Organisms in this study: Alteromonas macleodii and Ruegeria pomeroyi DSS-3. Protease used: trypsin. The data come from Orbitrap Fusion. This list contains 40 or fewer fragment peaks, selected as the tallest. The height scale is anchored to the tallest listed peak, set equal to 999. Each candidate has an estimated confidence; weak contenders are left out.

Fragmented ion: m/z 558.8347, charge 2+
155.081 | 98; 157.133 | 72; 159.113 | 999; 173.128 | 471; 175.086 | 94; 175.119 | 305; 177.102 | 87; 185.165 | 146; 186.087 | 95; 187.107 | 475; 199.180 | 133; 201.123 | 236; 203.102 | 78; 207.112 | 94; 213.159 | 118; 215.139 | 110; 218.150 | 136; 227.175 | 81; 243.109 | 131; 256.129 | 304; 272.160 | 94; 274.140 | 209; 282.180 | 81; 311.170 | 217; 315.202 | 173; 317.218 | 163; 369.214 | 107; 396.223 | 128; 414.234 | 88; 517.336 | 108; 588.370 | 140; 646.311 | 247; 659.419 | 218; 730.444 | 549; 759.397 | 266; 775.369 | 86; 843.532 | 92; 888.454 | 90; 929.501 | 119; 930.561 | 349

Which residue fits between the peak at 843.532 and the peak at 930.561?
The match is serine (S): gap 87.029, residue mass 87.032.

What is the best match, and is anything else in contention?
SVSIAAASIVAK, confident, 99%

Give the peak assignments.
{"218.150": "y2 +AK", "317.218": "y3 +V", "517.336": "y5 +SI", "588.370": "y6 +A", "730.444": "y8 +AA", "843.532": "y9 +I", "930.561": "y10 +S", "187.107": "b2 +SV", "274.140": "b3 +S", "201.123": "y2-NH3", "256.129": "b3-H2O", "369.214": "b4-H2O", "159.113": "a2", "185.165": "int. IV-CO", "213.159": "int. IV", "272.160": "int. SIA"}
Further peaks fit a co-eluting peptide: ANGLINEIDR, 2+, precursor 557.80. Ions: y1 175.119, b2 186.087, b3 243.109, y5 646.311, y6 759.397, y8 929.501